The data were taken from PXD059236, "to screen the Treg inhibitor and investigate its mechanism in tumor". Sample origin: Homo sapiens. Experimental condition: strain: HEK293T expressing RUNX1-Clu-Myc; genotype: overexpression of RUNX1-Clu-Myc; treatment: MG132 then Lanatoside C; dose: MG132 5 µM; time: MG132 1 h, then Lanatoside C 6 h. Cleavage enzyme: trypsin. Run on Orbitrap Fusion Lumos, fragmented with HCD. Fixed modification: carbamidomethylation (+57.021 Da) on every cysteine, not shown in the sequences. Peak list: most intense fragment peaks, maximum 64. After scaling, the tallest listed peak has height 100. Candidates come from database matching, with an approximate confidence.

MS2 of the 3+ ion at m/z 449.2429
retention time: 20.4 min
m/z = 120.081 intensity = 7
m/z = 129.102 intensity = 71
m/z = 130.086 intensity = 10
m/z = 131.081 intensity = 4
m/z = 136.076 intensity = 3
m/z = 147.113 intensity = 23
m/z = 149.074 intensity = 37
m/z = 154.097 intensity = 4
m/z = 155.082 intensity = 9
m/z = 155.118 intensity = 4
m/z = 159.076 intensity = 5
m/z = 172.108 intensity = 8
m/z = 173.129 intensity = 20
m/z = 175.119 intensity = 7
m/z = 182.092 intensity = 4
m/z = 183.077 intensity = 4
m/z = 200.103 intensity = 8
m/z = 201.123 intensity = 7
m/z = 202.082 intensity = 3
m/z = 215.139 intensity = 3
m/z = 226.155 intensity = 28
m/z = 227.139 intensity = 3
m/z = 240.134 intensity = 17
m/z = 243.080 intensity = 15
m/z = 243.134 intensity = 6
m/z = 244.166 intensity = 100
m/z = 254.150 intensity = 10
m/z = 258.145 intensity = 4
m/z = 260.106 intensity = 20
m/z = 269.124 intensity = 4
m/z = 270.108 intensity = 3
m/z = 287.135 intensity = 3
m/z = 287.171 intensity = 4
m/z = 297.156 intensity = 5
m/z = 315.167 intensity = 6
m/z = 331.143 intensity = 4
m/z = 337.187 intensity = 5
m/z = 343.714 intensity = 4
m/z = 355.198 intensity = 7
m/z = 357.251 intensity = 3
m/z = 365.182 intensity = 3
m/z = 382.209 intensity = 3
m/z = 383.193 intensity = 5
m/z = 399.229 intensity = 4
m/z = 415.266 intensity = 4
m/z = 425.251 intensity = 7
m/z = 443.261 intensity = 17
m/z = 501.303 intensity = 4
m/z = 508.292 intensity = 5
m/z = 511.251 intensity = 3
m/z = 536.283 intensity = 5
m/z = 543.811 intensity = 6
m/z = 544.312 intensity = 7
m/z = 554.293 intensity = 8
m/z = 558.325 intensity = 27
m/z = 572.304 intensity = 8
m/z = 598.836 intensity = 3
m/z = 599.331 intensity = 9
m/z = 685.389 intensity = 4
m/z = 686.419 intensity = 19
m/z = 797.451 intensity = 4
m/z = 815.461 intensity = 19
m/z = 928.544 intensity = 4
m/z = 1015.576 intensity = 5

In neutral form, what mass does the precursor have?
That works out to 1344.707 Da: (m/z − 1.00728) × 3.

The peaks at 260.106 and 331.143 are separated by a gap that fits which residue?
The match is alanine (A): gap 71.037, residue mass 71.037.

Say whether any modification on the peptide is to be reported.
Negative.

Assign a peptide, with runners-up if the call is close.
MQASIEKGGSLPK
Probability: 0.99

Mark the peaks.
129.102 -> y1-H2O | 130.086 -> y1-NH3 | 131.081 -> int AS-CO | 147.113 -> y1 | 159.076 -> int AS | 172.108 -> int QA-CO | 173.129 -> int SI-CO | 200.103 -> int QA | 201.123 -> int SI | 202.082 -> int GGS | 215.139 -> int IE-CO | 226.155 -> y2-H2O | 227.139 -> y2-NH3 | 240.134 -> int EK-H2O | 243.080 -> b2-NH3 | 243.134 -> int IE | 244.166 -> y2 | 258.145 -> int EK | 260.106 -> b2 | 269.124 -> int QAS-H2O | 287.135 -> int QAS | 297.156 -> int EKG-H2O | 315.167 -> int EKG | 331.143 -> b3 | 343.714 -> y7(2+) | 355.198 -> int GSLP | 357.251 -> y3 | 399.229 -> y8-H2O(2+) | 501.303 -> y5 | 508.292 -> y10(2+) | 543.811 -> y11(2+) | 544.312 -> y11(2+) M+1 | 558.325 -> y6 | 598.836 -> y12-H2O(2+) | 599.331 -> y12-NH3(2+) | 686.419 -> y7 | 797.451 -> y8-H2O | 815.461 -> y8 | 928.544 -> y9 | 1015.576 -> y10

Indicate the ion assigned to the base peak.
m/z 244.166 is identified as y2, representing the last 2 residues (PK), charge 1+.